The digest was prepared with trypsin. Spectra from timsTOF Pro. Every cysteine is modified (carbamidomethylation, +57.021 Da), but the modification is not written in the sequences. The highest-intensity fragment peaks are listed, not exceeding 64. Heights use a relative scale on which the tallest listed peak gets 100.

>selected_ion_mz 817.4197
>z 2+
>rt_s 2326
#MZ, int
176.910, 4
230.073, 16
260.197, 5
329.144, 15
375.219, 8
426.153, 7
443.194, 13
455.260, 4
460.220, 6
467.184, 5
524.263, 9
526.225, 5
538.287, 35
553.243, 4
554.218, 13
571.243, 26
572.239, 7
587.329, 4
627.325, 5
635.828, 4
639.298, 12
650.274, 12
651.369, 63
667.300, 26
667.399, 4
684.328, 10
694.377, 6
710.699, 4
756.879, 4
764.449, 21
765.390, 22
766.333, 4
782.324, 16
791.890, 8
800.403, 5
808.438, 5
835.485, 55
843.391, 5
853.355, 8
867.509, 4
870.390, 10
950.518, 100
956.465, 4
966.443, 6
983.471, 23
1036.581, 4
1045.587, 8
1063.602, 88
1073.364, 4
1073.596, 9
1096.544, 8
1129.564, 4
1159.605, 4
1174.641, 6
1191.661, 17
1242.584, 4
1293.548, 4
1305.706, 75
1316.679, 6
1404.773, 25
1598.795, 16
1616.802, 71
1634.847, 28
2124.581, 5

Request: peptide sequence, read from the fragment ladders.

Given a precursor m/z of 817.4197 and a charge of 2+, the neutral mass equals 1632.825 Da.

y-ion series, C-terminus onward, starting at 19.018 (water plus a proton):
y2 260.197: +241.179 = a mass that would fit K + L/I
y3 375.219: +115.022 = D
y4 538.287: +163.068 = Y
y5 651.369: +113.082 = L/I
y6 764.449: +113.080 = L/I
y7 835.485: +71.036 = A
y8 950.518: +115.033 = D
y9 1063.602: +113.084 = L/I
y10 1191.661: +128.059 = Q
y11 1305.706: +114.045 = N
y12 1404.773: +99.067 = V
Remaining mass between the last y ion and MH+: 229.06 = a mass that would fit D + N

b ions, from the N-terminus, starting at a proton (1.007):
b2 230.073: +229.066 = a mass that would fit D + N
b3 329.144: +99.071 = V
b4 443.194: +114.050 = N
b5 571.243: +128.049 = Q
b6 684.328: +113.085 = L/I
b ion 870.390: +186.062 = a mass that would fit W, or A + D, or E + G
b ion 983.471: +113.081 = L/I
b ion 1096.544: +113.073 = L/I

Putting the steps together: [gap 229.066]VNQLDALLYD[gap 241.179]. This is not a full sequence. I and L are not distinguished.

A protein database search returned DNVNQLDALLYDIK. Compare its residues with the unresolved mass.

DN accounts for the 229.066 gap (calc. 229.070).
IK accounts for the 241.179 gap (calc. 241.179).
Its calculated mass is 1632.836 Da, and the precursor gives 1632.825.

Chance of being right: 0.99
Fragment annotation: {"260.197": "y2+", "375.219": "y3+", "538.287": "y4+", "651.369": "y5+", "764.449": "y6+", "835.485": "y7+", "950.518": "y8+", "1063.602": "y9+", "1191.661": "y10+", "1305.706": "y11+", "1404.773": "y12+", "230.073": "b2+", "329.144": "b3+", "443.194": "b4+", "571.243": "b5+", "684.328": "b6+", "870.390": "b8+", "983.471": "b9+", "1096.544": "b10+", "1045.587": "y9-H2O+", "1174.641": "y10-NH3+", "587.329": "y10-H2O++", "694.377": "y12-NH3++", "553.243": "b5-H2O+", "554.218": "b5-NH3+", "667.300": "b6-NH3+", "782.324": "b7-NH3+", "853.355": "b8-NH3+", "966.443": "b9-NH3+", "1242.584": "b11-NH3+", "455.260": "internal VNQL"}